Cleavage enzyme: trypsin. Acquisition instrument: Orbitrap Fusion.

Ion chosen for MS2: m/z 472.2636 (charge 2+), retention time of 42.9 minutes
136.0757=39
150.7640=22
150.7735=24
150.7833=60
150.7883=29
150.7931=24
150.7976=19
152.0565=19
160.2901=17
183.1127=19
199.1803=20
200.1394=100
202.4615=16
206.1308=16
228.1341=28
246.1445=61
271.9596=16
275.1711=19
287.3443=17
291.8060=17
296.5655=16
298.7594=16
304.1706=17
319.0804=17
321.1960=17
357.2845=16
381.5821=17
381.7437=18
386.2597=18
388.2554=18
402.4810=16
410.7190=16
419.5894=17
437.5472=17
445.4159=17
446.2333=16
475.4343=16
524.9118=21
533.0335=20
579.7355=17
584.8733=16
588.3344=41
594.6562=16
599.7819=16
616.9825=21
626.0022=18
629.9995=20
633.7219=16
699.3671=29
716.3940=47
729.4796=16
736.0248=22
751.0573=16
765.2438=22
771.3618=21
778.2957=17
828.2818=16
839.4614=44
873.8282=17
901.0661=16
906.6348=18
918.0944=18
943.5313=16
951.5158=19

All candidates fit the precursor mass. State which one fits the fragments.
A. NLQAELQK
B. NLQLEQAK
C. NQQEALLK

It is A, NLQAELQK.

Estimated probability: 0.98
Ions assigned: 200.1394 [a2] | 228.1341 [b2] | 275.1711 [y2] | 388.2554 [y3] | 588.3344 [y5] | 699.3671 [y6-NH3] | 716.3940 [y6]